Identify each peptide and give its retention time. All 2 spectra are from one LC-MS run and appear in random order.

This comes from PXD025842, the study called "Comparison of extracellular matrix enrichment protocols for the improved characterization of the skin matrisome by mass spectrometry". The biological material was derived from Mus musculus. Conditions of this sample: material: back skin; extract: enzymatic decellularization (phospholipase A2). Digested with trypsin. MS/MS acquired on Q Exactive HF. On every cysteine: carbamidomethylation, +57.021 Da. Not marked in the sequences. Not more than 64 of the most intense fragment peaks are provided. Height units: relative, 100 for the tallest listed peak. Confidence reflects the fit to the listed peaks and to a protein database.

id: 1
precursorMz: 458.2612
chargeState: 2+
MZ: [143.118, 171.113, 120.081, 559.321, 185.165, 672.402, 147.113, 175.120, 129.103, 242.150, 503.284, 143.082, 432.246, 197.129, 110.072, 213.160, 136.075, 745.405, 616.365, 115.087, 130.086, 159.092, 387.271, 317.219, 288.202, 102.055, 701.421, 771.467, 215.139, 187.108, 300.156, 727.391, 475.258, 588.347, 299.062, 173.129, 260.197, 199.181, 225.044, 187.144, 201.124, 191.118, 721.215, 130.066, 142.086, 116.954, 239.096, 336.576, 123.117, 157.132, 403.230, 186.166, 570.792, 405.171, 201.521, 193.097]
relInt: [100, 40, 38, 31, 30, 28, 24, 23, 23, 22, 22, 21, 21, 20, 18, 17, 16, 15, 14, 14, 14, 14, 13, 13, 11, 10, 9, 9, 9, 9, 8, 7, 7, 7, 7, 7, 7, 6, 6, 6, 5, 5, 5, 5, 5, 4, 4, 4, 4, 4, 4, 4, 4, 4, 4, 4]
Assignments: 147.113 (y1 +K), 260.197 (y2 +I), 317.219 (y3 +G), 432.246 (y4 +N(+0.98)), 503.284 (y5 +A), 616.365 (y6 +L), 745.405 (y7 +E), 171.113 (b2 +GL), 300.156 (b3 +E), 129.103 (y1-H2O), 130.086 (y1-NH3), 727.391 (y7-H2O), 143.118 (a2), 102.055 (Imm-E)
Best candidate: GLELAN(+0.98)GIK
Match probability: 99%
Recorded at 55.5 min

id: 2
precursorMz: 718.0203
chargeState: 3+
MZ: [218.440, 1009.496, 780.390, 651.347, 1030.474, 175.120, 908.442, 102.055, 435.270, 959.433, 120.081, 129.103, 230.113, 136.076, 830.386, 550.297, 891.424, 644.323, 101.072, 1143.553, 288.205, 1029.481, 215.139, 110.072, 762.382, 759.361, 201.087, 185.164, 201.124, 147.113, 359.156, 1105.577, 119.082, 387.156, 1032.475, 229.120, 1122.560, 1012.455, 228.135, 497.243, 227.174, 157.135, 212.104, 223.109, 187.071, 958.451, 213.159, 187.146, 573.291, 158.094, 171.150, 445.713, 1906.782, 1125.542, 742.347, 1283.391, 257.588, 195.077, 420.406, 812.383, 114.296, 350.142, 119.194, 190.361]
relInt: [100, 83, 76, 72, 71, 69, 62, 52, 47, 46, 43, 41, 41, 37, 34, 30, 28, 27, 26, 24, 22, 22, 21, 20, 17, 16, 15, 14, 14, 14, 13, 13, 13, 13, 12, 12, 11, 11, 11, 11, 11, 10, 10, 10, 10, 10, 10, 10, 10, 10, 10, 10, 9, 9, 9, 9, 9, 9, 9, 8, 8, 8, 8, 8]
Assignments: 175.120 (y1 +R), 288.205 (y2 +L), 435.270 (y3 +F), 550.297 (y4 +D), 651.347 (y5 +T), 780.390 (y6 +E), 908.442 (y7 +Q), 1009.496 (y8 +T), 1122.560 (y9 +L), 573.291 (b5), 644.323 (b6 +A), 759.361 (b7 +N(+0.98)), 830.386 (b8 +A), 959.433 (b9 +E), 1030.474 (b10 +A), 1143.553 (b11 +L), 158.094 (y1-NH3), 762.382 (y6-H2O), 891.424 (y7-NH3), 445.713 (y7-H2O^2+), 812.383 (b8-H2O), 1012.455 (b10-H2O), 1125.542 (b11-H2O), 742.347 (b14-H2O^2+), 187.071 (int(AN(+0.98))), 187.146 (int(LT-CO)), 201.087 (int(EA)), 201.124 (int(DL-CO)), 212.104 (int(TQ-H2O)), 215.139 (int(LT)), 229.120 (int(DL)), 230.113 (int(TQ)), 359.156 (int(TQE)), 101.072 (Imm-Q), 102.055 (Imm-E), 120.081 (Imm-F)
Best candidate: KSDLEAN(+0.98)AEALTQETDFLR
Match probability: 99%
Recorded at 93.1 min